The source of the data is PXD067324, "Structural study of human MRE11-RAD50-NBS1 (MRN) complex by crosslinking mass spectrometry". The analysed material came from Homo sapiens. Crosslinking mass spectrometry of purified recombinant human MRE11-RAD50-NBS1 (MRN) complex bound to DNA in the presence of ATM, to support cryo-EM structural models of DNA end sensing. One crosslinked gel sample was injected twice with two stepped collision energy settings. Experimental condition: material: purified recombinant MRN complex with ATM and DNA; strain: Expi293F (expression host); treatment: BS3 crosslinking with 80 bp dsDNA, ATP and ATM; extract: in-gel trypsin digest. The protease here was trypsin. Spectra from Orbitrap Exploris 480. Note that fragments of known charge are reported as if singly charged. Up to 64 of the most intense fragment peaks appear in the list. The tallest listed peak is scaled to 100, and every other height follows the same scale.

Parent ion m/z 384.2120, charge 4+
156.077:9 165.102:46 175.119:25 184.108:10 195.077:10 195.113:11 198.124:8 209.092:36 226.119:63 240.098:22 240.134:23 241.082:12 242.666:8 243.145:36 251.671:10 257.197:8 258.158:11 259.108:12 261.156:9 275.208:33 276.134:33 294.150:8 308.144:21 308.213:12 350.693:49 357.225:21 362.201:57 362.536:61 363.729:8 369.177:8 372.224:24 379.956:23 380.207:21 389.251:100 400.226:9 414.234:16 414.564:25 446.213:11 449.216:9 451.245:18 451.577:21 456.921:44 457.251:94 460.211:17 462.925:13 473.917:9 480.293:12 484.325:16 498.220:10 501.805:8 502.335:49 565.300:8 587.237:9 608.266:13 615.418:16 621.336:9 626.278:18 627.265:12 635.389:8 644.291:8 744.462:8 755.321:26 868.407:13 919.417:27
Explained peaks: 251.671 is y4(2+); 257.197 is y2-18; 259.108 is b2-17; 275.208 is y2; 276.134 is b2; 308.213 is y5(2+); 363.729 is y6-18(2+); 372.224 is y3-17; 379.956 is p-17(4+); 380.207 is p-17(4+) 13C; 389.251 is y3; 460.211 is b7(2+); 462.925 is y11(3+); 484.325 is y4-18; 502.335 is y4; 615.418 is y5; 621.336 is y10-17(2+); 744.462 is y6; 919.417 is b7
Candidate sequences:
1. FQQEKEELINKK 0.99
Mods: none
Theoretical neutral mass: 1532.8199 Da
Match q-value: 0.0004
Precursor neutral mass: 1532.819 Da
Order taken from the database: Q3-E6